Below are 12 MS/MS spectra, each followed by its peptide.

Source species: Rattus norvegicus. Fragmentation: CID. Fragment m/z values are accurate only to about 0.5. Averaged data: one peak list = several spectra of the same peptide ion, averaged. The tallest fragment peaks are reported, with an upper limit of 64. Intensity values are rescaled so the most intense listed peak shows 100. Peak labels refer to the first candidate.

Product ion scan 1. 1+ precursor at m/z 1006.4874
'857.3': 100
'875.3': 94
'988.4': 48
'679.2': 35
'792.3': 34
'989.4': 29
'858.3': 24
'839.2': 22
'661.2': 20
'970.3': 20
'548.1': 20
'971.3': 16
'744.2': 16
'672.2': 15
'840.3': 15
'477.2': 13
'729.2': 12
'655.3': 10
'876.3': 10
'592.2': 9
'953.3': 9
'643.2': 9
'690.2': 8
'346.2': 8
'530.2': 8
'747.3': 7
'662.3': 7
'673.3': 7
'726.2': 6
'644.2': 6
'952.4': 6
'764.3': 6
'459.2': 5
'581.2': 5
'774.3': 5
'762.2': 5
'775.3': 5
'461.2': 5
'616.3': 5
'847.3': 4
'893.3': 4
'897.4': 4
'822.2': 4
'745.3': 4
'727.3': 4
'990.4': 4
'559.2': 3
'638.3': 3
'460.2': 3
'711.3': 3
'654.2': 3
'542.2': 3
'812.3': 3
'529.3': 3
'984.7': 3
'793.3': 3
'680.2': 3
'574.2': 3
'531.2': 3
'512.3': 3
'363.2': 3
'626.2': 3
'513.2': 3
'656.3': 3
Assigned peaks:
857.3	b8-H2O
875.3	b8
988.4	precursor-H2O
679.2	y6
792.3	y7
858.3	b8-H2O isotope
661.2	y6-H2O
672.2	b6-H2O
477.2	y4
729.2	b7-H2O
876.3	b8 isotope
592.2	y5
662.3	y6-H2O isotope
673.3	b6-H2O isotope
793.3	y7 isotope
680.2	y6 isotope
First choice: ITISDC[Carbamidomethyl]GQL - 0.99
Bond coverage: 5 of 8

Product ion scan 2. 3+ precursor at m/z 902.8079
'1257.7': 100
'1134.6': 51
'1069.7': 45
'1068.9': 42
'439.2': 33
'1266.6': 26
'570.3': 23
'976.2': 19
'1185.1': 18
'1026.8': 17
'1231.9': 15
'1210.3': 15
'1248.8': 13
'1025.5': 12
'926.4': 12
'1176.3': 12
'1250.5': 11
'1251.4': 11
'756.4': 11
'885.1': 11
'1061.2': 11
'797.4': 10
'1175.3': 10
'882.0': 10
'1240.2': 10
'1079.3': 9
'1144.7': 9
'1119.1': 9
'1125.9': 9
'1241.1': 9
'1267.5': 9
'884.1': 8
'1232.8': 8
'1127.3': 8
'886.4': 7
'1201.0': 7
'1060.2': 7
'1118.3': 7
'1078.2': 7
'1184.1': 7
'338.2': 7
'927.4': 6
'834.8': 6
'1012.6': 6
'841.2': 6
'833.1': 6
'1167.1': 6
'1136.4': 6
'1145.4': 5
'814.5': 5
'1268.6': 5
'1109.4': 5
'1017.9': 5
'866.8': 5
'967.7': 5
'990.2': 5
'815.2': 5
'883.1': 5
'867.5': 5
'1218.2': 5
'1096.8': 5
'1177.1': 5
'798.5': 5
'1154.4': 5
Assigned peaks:
1257.7	b22-H2O 2+
1134.6	b20 2+
1068.9	b19 2+
439.2	y3
1266.6	b22 2+
570.3	y4
976.2	y16 2+
1185.1	b21 2+
1026.8	y17 2+
1025.5	y8
926.4	y7
1176.3	b21-H2O 2+
1250.5	y10-H2O
1251.4	y10-H2O isotope
756.4	b7
1061.2	y18-H2O 2+
797.4	y6
882.0	b16-H2O 2+
1060.2	b19-H2O 2+
1184.1	y20 2+
338.2	y2
1012.6	b18 2+
814.5	y13 2+
798.5	y6 isotope
1154.4	y9
First choice: LILLDSTPLLMDLNEVENIMTYR - 0.99
Bond coverage: 13 of 22

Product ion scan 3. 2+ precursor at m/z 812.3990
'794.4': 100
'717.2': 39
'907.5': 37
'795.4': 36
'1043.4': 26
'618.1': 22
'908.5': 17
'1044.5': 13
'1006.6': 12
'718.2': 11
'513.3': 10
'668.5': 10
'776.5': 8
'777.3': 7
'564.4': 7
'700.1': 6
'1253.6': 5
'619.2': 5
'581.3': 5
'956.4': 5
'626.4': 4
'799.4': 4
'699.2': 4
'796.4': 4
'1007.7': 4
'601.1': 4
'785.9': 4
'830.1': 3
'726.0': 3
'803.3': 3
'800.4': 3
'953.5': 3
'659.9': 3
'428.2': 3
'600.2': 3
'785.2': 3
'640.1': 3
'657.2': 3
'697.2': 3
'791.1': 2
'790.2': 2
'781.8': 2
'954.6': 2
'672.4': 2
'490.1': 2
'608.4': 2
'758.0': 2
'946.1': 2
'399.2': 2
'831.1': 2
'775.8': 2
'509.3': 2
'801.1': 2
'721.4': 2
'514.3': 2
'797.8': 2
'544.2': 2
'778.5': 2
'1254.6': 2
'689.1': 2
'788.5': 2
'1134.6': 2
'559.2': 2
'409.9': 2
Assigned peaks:
794.4	y7
717.2	b6
907.5	y8
795.4	y7 isotope
618.1	b5
908.5	y8 isotope
1006.6	y9
718.2	b6 isotope
513.3	y4
668.5	y12 2+
776.5	y7-H2O
619.2	b5 isotope
626.4	y5
699.2	b6-H2O
1007.7	y9 isotope
601.1	b5-NH3
600.2	b5-H2O
697.2	y6
490.1	b4
608.4	y5-H2O
514.3	y4 isotope
First choice: [Acetyl]-MDSNQVLPAINSHR - 0.99
Bond coverage: 8 of 13

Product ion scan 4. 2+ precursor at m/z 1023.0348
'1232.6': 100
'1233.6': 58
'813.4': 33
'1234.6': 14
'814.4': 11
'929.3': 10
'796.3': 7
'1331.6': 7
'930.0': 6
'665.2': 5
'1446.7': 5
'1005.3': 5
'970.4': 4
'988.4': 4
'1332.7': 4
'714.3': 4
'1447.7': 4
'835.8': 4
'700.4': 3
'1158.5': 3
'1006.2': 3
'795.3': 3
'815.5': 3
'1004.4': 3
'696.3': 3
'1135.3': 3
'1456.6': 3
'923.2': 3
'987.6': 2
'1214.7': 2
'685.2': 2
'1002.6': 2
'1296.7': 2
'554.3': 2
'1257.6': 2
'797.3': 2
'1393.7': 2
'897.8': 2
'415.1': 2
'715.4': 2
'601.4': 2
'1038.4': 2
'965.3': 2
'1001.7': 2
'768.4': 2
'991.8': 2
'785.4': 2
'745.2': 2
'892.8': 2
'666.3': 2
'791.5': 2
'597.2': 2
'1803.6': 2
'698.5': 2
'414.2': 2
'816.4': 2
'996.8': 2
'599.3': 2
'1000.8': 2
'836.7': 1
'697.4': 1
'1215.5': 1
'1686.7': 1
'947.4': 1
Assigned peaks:
1232.6	y12
1233.6	y12 isotope
813.4	b7
814.4	b7 isotope
796.3	b7-NH3
1331.6	y13
1446.7	y14
1332.7	y13 isotope
714.3	b6
1447.7	y14 isotope
795.3	b7-H2O
696.3	b6-H2O
1214.7	y12-H2O
797.3	b7-NH3 isotope
715.4	b6 isotope
1038.4	y10
599.3	b5
First choice: IMQLLDVPPGEESGGYVIK - 0.90
Bond coverage: 4 of 18

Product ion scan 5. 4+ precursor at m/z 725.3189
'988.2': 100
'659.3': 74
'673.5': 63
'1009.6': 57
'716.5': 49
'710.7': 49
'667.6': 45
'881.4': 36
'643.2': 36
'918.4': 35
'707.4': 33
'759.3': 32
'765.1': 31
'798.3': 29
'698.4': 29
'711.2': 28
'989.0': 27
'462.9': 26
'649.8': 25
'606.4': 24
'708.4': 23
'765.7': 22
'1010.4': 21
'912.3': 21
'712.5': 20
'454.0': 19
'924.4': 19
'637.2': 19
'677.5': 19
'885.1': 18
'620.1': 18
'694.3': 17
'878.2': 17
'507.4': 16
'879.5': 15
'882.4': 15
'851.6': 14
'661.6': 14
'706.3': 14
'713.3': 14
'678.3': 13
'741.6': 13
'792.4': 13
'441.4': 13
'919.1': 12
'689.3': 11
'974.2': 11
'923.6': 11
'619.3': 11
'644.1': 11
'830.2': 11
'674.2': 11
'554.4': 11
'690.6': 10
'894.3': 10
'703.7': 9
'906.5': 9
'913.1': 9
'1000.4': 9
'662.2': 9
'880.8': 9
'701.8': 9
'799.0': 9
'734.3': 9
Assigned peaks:
988.2	y18 2+
659.3	y18 3+
673.5	b18 3+
1009.6	b18 2+
881.4	y8
918.4	b25 3+
765.1	b21 3+
462.9	b8 2+
606.4	y5
924.4	b8
677.5	y6
507.4	y4
882.4	y8 isotope
974.2	b17 2+
734.3	y7
First choice: HQGPC[Carbamidomethyl]DQTPSPC[Carbamidomethyl]HGVQC[Carbamidomethyl]AFGAVC[Carbamidomethyl]TVK - 0.99
Bond coverage: 8 of 25

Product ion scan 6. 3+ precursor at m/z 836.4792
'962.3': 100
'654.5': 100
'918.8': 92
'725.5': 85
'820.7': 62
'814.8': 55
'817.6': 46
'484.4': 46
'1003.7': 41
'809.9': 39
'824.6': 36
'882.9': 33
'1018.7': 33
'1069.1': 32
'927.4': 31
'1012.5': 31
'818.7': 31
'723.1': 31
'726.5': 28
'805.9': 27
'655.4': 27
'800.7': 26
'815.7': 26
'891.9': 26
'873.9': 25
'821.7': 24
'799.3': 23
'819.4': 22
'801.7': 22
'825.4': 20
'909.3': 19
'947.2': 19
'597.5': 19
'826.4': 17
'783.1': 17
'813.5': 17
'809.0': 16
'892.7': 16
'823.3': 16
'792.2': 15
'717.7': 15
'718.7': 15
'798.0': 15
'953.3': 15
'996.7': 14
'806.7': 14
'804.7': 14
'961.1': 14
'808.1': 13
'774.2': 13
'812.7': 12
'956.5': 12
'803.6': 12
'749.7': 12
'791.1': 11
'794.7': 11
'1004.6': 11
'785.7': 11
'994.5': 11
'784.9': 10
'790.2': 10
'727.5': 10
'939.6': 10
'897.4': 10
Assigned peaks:
962.3	y18 2+
654.5	y6
918.8	y17 2+
725.5	y7
484.4	y4
1018.7	y19 2+
1069.1	y20 2+
927.4	b18 2+
1012.5	b20 2+
726.5	y7 isotope
655.4	y6 isotope
597.5	y5
813.5	y15 2+
784.9	b15 2+
939.6	y9
First choice: LGSLTLSPLYSHLADTLAGLPVLR - 0.90
Bond coverage: 10 of 23

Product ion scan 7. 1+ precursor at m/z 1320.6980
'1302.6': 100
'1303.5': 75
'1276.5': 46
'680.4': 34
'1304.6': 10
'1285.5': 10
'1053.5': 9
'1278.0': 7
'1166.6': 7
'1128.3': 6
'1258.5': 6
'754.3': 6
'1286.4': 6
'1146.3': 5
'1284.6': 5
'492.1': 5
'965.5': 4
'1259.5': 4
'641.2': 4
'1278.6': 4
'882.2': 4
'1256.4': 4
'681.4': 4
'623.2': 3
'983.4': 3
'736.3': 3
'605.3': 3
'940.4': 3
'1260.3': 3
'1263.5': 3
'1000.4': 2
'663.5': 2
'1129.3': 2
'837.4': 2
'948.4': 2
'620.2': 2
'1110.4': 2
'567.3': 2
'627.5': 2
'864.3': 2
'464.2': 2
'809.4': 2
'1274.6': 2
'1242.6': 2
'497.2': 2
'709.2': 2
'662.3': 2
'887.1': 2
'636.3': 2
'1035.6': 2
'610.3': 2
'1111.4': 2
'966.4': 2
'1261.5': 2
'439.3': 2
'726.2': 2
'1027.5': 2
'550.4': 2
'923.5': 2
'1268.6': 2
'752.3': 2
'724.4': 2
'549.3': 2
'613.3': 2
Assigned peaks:
1302.6	precursor-H2O
680.4	y5
1053.5	y8
681.4	y5 isotope
First choice: GPILMELQTYR - 0.99
Bond coverage: 2 of 10

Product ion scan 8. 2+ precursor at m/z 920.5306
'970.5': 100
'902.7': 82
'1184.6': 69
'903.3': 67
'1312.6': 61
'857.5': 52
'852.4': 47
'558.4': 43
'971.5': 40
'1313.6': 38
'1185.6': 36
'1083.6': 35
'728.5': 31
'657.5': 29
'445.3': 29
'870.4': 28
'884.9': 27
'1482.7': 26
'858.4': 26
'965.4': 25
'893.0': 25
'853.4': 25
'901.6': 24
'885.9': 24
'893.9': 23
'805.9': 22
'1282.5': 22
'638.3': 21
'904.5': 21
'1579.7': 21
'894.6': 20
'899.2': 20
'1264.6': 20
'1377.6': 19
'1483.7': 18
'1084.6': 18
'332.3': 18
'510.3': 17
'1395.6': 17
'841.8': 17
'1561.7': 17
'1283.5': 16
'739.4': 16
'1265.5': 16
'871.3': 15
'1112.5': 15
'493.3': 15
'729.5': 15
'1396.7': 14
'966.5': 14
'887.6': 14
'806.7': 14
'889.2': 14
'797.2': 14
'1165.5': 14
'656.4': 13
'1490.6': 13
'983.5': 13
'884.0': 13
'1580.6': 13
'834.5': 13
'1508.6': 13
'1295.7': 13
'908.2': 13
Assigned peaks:
970.5	y10
1184.6	y12
1312.6	y13
857.5	y9
852.4	b9-H2O
558.4	y6
971.5	y10 isotope
1313.6	y13 isotope
1185.6	y12 isotope
1083.6	y11
728.5	y8
657.5	y7
445.3	y5
870.4	b9
1482.7	y15
858.4	y9 isotope
965.4	b10-H2O
805.9	y16 2+
1282.5	b13
638.3	b7-H2O
1579.7	b16
1264.6	b13-H2O
1377.6	b14-H2O
1483.7	y15 isotope
1084.6	y11 isotope
332.3	y4
510.3	b6-H2O
1395.6	b14
1561.7	b16-H2O
1283.5	b13 isotope
739.4	b8-H2O
1265.5	b13-H2O isotope
871.3	b9 isotope
1112.5	b11
729.5	y8 isotope
1396.7	b14 isotope
1165.5	b12-H2O
656.4	b7
983.5	b10
1580.6	b16 isotope
1295.7	y13-NH3
First choice: GTAQGLQTILEAVILAGGK - 0.99
Bond coverage: 13 of 18

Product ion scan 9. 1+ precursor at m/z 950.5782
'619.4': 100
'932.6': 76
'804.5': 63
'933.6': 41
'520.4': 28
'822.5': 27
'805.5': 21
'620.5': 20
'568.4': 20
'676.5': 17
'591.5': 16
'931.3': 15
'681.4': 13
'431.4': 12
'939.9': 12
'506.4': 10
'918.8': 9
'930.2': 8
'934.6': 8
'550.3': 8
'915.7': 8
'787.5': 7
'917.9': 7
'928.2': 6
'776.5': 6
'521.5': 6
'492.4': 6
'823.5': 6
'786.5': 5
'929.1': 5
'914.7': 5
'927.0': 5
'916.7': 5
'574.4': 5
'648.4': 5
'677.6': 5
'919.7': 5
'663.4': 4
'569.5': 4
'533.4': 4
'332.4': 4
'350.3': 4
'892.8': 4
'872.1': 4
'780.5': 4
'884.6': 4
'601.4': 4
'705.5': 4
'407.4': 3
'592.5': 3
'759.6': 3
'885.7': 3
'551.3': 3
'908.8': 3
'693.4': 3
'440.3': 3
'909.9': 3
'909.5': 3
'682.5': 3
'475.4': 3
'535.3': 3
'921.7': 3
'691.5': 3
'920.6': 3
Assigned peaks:
619.4	b6
932.6	precursor-H2O
804.5	b8
520.4	b5
805.5	b8 isotope
620.5	b6 isotope
568.4	y5
676.5	b7
591.5	a6
681.4	y6
431.4	y4
521.5	b5 isotope
677.6	b7 isotope
569.5	y5 isotope
682.5	y6 isotope
First choice: LGVLHVGQK - 0.99
Bond coverage: 6 of 8

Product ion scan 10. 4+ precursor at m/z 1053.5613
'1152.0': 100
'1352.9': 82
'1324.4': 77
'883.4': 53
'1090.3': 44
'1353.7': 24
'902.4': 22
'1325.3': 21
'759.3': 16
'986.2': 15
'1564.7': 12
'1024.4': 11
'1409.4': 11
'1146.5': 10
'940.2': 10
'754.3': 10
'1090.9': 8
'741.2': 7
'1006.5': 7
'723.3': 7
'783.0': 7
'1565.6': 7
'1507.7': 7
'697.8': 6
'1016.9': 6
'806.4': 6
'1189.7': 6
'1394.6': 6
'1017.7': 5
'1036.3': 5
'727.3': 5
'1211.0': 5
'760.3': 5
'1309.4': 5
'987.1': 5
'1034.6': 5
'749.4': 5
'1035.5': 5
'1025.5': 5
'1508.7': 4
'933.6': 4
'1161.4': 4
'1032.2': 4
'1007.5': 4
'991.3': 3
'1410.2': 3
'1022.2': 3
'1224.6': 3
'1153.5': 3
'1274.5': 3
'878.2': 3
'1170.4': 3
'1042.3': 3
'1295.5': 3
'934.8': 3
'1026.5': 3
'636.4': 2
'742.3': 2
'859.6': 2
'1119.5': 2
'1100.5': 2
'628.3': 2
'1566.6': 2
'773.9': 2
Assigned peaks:
1152.0	y34 3+
1352.9	y26 2+
1324.4	y25 2+
883.4	y25 3+
1090.3	y21 2+ or y32 3+
902.4	y26 3+
759.3	b8
1564.7	b17
1024.4	b11-H2O
1409.4	y27 2+
1146.5	y12
940.2	y27 3+
754.3	b16 2+
1565.6	b17 isotope
1507.7	b16
1394.6	b15
1211.0	y23 2+
760.3	b8 isotope
1025.5	b11-H2O isotope
1508.7	b16 isotope
1042.3	b11
1295.5	b14
859.6	y9
First choice: LSSTGEALPSVPGVVLGPEELPVDVLQFHPTADGVLVSTAGR - 0.90
Bond coverage: 9 of 41

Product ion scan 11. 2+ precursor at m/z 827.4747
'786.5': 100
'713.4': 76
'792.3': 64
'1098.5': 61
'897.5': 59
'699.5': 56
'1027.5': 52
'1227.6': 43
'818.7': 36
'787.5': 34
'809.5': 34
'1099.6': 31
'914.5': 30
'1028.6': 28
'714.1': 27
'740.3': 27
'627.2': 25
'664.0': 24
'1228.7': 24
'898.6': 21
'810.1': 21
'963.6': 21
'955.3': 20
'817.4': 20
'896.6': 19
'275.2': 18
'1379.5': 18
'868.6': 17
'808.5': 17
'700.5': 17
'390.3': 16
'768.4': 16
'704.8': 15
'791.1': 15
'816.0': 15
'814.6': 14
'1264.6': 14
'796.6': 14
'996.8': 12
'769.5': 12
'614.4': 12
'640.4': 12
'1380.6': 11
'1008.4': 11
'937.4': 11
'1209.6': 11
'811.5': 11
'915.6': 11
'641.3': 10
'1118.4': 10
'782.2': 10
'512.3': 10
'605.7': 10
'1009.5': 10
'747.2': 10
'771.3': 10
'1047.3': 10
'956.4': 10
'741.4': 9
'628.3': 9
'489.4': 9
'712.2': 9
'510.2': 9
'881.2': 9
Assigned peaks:
786.5	y7
713.4	y13 2+
1098.5	y10
699.5	y6
1027.5	y9
1227.6	y11
818.7	precursor-H2O 2+
787.5	y7 isotope
1099.6	y10 isotope
914.5	y8
1028.6	y9 isotope
740.3	b7
627.2	b6
664.0	y12 2+
1228.7	y11 isotope
955.3	b9
275.2	y2
1379.5	b13
700.5	y6 isotope
768.4	y7-H2O
1264.6	b12
614.4	y11 2+
1380.6	b13 isotope
937.4	b9-H2O
1209.6	y11-H2O
915.6	y8 isotope
956.4	b9 isotope
741.4	b7 isotope
628.3	b6 isotope
First choice: LDVVEALQSPLVDKK - 0.99
Bond coverage: 10 of 14

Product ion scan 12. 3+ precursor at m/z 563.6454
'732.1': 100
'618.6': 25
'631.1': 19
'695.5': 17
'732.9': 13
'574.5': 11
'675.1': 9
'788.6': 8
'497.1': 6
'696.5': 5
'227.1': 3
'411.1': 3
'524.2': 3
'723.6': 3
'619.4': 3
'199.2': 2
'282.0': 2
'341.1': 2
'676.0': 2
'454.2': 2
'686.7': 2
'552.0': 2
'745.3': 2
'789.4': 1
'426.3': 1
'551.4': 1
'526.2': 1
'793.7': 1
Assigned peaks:
732.1	y12 2+
618.6	y10 2+
675.1	y11 2+
788.6	y13 2+
227.1	b2
199.2	a2
First choice: ILNLPELIDDSKYR - 0.99
Bond coverage: 4 of 13